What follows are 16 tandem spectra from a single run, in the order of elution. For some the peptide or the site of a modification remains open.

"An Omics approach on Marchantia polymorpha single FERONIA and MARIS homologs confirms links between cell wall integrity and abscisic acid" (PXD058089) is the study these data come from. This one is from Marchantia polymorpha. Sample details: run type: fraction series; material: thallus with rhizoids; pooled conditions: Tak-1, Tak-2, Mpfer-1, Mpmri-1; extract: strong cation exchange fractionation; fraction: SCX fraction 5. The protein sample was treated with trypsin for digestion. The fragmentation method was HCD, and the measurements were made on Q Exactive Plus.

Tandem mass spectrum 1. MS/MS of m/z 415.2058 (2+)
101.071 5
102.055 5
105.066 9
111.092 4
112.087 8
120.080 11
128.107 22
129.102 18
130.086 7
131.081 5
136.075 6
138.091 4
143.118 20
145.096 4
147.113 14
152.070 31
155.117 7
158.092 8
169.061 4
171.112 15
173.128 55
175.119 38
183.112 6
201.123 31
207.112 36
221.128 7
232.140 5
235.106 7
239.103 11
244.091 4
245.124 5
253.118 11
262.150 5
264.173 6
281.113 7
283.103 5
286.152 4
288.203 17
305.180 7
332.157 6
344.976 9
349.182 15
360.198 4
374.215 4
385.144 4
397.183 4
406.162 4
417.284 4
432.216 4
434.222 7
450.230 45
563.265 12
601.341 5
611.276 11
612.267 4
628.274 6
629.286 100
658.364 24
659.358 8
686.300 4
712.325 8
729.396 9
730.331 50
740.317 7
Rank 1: TVMEHGR (prob. 0.40)
Annotated peaks: 102.06 imm(E), 112.09 imm(R-NH3), 158.09 y1-NH3, 173.13 a2, 175.12 y1, 183.11 b2-H2O, 201.12 b2, 232.14 y2, 611.28 y5-H2O, 629.29 y5

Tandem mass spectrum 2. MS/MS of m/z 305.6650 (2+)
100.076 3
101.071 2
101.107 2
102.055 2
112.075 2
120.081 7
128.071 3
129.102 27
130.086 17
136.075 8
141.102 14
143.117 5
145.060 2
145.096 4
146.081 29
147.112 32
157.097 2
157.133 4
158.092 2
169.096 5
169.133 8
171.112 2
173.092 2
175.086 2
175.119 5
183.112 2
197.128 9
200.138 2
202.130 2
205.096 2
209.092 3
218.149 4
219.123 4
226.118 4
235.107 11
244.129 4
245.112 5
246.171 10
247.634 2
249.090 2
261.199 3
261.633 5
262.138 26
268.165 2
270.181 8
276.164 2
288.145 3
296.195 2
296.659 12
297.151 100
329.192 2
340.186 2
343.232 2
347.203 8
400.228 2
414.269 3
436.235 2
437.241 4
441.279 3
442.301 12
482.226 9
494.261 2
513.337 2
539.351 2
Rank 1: no peptide assigned

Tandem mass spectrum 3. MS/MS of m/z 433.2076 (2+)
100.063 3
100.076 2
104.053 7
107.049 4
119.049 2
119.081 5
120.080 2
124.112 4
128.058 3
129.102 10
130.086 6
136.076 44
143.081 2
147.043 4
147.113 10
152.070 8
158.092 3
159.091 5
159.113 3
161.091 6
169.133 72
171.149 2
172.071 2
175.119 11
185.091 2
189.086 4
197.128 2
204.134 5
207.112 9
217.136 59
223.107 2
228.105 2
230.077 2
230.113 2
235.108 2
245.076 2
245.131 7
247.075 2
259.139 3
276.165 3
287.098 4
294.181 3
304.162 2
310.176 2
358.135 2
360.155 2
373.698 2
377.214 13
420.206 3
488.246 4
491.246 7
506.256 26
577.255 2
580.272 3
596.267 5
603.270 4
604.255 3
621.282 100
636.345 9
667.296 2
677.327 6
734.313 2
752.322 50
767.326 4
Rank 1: LMDETTR (prob. 0.95)
Explained intensity: 51%
Annotated peaks: 104.05 imm(M), 158.09 y1-NH3, 175.12 y1, 217.14 a2, 245.08 int DE, 245.13 b2, 247.08 int MD, 259.14 y2-NH3, 276.17 y2, 360.16 b3, 377.21 y3, 488.25 y4-H2O, 506.26 y4, 603.27 y5-H2O, 604.26 y5-NH3, 621.28 y5, 734.31 y6-H2O, 752.32 y6

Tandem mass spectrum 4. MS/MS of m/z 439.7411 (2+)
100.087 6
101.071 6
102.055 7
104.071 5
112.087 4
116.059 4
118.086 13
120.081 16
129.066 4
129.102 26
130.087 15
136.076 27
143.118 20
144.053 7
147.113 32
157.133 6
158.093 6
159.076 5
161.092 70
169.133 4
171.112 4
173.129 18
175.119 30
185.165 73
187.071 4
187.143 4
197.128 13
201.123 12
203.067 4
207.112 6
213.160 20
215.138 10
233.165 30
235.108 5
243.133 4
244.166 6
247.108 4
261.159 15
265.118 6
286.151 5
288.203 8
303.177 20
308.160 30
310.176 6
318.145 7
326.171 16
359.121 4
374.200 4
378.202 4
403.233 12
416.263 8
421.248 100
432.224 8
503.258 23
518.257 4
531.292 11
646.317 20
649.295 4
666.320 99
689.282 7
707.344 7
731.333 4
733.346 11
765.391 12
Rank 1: LVYAEQR (prob. 0.98)
Explained intensity: 35%
Annotated peaks: 101.07 imm(Q), 102.06 imm(E), 112.09 imm(R-NH3), 136.08 imm(Y), 158.09 y1-NH3, 175.12 y1, 185.17 a2, 213.16 b2, 286.15 y2-NH3, 303.18 y2, 432.22 y3, 503.26 y4, 649.30 y5-NH3, 666.32 y5, 765.39 y6

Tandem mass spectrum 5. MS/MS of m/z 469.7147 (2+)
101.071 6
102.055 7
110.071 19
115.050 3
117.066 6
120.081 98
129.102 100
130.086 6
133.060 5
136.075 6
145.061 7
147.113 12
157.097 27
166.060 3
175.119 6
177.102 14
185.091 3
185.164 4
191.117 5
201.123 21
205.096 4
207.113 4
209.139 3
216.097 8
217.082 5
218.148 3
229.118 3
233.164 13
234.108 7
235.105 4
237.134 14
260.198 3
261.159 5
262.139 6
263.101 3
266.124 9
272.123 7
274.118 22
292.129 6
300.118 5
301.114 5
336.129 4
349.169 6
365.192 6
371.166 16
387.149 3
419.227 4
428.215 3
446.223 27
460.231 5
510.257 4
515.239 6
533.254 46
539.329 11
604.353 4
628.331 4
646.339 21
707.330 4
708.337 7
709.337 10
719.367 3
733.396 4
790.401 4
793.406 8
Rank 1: no reliable match

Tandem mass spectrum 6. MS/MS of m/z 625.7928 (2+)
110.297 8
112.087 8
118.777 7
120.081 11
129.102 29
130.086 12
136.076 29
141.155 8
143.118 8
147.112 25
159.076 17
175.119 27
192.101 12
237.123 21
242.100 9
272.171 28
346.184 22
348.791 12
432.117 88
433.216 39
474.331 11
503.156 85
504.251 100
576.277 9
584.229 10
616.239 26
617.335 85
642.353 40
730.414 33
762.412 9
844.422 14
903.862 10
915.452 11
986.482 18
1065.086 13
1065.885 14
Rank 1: unknown

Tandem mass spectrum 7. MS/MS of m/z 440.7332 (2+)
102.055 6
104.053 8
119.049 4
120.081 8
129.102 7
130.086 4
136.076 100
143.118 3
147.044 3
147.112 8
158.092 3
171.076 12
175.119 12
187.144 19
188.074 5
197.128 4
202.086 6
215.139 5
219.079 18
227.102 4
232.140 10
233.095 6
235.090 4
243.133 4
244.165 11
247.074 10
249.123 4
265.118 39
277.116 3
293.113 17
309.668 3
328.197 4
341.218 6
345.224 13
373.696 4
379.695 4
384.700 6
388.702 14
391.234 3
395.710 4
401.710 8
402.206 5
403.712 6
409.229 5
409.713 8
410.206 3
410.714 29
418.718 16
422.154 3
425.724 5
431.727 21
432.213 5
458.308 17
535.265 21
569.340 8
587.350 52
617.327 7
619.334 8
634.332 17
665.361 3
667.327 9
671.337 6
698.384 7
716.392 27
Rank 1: no reliable match

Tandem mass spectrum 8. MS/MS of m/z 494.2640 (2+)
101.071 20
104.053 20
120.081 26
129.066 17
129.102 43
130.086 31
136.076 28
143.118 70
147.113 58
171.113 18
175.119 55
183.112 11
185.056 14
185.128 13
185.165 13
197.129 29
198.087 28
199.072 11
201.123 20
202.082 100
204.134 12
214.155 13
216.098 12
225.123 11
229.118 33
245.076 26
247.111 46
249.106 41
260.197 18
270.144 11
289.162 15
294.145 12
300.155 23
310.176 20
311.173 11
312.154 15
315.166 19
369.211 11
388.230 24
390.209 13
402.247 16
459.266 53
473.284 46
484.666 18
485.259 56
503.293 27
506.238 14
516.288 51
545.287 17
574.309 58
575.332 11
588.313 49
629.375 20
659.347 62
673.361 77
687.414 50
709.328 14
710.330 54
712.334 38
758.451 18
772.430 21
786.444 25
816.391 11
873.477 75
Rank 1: QSIADALNR (prob. 0.99)
Explained intensity: 23%
Annotated peaks: 101.07 a1, 175.12 y1, 198.09 b2-H2O, 199.07 b2-NH3, 216.10 b2, 289.16 y2, 300.16 int IAD, 311.17 b3-H2O, 312.15 b3-NH3, 402.25 y3, 473.28 y4, 485.26 prec-H2O^2, 588.31 y5, 659.35 y6, 772.43 y7

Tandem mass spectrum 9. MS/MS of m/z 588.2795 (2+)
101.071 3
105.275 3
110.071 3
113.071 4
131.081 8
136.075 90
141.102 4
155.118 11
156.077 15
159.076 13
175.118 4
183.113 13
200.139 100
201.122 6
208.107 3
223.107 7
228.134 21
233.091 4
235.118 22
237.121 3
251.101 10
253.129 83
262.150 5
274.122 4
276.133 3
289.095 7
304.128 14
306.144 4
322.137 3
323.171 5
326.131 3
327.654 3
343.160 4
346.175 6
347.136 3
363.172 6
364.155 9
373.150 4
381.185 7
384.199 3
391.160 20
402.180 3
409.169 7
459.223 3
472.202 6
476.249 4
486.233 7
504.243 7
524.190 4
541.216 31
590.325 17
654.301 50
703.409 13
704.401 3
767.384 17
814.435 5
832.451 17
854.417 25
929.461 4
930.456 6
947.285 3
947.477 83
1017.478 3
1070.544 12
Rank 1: unknown
Seems to contain ions of: NIDEINTLSR/2 at m/z 587.81, with 175.12 y1, 228.13 b2, 262.15 y2, 343.16 b3, 472.20 b4, 590.33 y5, 703.41 y6, 832.45 y7, 947.48 y8

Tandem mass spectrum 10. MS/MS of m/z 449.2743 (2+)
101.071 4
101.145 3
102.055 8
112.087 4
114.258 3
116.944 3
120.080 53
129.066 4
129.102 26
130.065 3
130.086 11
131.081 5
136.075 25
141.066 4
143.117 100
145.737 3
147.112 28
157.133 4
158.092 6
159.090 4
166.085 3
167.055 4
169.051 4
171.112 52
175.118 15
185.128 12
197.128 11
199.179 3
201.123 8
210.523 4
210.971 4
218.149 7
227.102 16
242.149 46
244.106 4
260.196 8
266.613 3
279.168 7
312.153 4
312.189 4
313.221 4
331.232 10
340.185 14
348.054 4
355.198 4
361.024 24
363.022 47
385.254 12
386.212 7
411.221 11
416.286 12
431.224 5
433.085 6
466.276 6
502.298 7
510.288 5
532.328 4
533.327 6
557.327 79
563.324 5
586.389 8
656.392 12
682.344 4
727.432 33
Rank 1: GLAVPELAK (prob. 0.90)
Explained intensity: 59%
Annotated peaks: 102.06 imm(E), 129.10 y1-H2O, 130.09 y1-NH3, 143.12 a2, 147.11 y1, 157.13 int LA-CO, 171.11 b2, 185.13 int LA, 197.13 int VP, 201.12 y2-NH3, 218.15 y2, 227.10 int PE, 242.15 b3, 279.17 y5^2, 313.22 y3-H2O, 331.23 y3, 340.19 int PEL, 411.22 int PELA, 557.33 y5, 656.39 y6, 727.43 y7

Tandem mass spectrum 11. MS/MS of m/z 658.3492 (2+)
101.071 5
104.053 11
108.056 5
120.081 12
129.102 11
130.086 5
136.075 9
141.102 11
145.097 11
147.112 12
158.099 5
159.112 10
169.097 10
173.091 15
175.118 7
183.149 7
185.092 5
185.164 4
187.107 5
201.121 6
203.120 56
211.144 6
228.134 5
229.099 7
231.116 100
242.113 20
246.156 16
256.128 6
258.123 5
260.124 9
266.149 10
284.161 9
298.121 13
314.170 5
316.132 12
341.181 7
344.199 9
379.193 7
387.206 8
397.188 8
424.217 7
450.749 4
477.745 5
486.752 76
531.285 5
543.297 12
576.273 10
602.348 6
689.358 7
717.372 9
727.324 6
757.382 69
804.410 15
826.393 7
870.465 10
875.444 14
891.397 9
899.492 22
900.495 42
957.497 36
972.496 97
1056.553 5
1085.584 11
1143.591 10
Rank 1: MVIPASDELNVK (prob. 0.95)
Explained intensity: 50% | From protein: Replication factor C subunit 1 (AXG93_4697s1070, A0A176VQ97) | Taxon: Marchantia polymorpha
Annotated peaks: 104.05 imm(M), 129.10 y1-H2O, 130.09 y1-NH3, 141.10 int PA-CO, 147.11 y1, 169.10 int PA, 183.15 int IP-CO, 203.12 a2, 211.14 int IP, 228.13 int LN, 231.12 b2, 256.13 int PAS, 344.20 b3, 477.75 y9-H2O^2, 486.75 y9^2, 543.30 y10^2, 602.35 y5, 717.37 y6, 804.41 y7, 875.44 y8, 972.50 y9, 1085.58 y10

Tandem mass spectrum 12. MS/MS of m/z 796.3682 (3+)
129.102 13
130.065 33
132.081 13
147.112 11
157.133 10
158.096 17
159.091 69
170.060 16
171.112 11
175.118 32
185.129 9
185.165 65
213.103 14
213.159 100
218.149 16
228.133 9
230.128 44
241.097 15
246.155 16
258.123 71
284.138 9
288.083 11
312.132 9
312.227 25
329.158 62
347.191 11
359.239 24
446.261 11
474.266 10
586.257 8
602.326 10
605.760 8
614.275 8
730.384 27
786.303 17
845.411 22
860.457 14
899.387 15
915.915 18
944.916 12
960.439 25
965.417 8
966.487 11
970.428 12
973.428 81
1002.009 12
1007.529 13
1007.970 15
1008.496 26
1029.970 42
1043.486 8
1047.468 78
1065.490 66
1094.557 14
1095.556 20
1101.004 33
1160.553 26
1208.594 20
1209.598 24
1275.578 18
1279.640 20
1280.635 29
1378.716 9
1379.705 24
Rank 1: not identified

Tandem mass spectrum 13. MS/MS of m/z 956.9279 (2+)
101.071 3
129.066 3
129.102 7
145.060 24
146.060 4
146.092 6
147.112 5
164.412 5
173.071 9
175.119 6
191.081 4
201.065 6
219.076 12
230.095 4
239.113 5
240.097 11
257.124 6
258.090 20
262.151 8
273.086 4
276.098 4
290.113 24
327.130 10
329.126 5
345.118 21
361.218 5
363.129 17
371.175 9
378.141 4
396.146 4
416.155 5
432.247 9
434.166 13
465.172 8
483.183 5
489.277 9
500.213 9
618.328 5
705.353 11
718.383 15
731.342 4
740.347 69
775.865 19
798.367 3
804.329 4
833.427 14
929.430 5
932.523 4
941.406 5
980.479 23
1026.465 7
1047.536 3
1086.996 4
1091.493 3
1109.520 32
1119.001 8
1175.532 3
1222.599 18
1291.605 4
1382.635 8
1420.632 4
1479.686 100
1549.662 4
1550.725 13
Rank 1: unknown

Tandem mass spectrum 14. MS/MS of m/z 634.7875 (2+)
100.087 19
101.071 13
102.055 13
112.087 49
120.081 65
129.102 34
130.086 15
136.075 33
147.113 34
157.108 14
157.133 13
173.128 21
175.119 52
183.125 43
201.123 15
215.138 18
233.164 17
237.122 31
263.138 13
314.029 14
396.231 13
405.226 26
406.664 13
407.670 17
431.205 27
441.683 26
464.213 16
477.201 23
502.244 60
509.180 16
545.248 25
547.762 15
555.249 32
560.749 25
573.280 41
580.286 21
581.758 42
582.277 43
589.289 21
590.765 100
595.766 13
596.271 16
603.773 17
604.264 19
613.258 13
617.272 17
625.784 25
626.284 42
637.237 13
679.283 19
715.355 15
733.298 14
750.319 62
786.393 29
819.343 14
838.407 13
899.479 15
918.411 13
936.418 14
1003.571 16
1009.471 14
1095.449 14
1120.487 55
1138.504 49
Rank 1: unidentified

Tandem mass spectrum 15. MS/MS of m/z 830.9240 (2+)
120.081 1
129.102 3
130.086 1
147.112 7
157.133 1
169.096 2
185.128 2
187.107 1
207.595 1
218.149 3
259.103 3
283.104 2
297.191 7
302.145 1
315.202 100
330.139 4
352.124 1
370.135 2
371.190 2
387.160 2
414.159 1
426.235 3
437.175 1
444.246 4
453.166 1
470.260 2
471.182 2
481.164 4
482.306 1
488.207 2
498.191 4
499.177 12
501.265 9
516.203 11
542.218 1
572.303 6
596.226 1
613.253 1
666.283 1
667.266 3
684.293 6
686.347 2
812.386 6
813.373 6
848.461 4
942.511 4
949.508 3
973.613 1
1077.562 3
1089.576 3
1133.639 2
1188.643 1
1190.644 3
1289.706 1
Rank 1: ENGATVFPDLIEVEK (prob. 0.85)
Explained intensity: 9% | From protein: Haloacid dehalogenase-like hydrolase domain-containing protein 3 (AXG93_2584s1240, A0A176VGQ8) | Taxon: Marchantia polymorpha
Annotated peaks: 120.08 imm(F), 129.10 y1-H2O, 130.09 y1-NH3, 147.11 y1, 283.10 b3-H2O, 942.51 y8, 1089.58 y9, 1188.64 y10, 1289.71 y11
Apparently also in the isolation window: ALADVLQTPQFSTLR/2 at m/z 830.45, with 185.13 b2, 371.19 b4, 470.26 b5, 848.46 y7, 949.51 y8, 1077.56 y9, 1190.64 y10

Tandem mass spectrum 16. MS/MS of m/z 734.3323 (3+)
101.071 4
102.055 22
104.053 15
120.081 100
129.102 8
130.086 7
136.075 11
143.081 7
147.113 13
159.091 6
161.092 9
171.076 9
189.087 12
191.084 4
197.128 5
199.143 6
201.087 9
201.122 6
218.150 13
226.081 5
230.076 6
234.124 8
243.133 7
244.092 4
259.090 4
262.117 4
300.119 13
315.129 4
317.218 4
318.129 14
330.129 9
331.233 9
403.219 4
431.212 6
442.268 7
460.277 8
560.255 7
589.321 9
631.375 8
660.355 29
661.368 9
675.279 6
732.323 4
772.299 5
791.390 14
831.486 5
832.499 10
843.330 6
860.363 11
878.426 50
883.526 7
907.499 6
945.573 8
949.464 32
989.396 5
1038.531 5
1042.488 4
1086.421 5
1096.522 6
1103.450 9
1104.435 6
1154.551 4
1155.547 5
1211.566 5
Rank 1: unassigned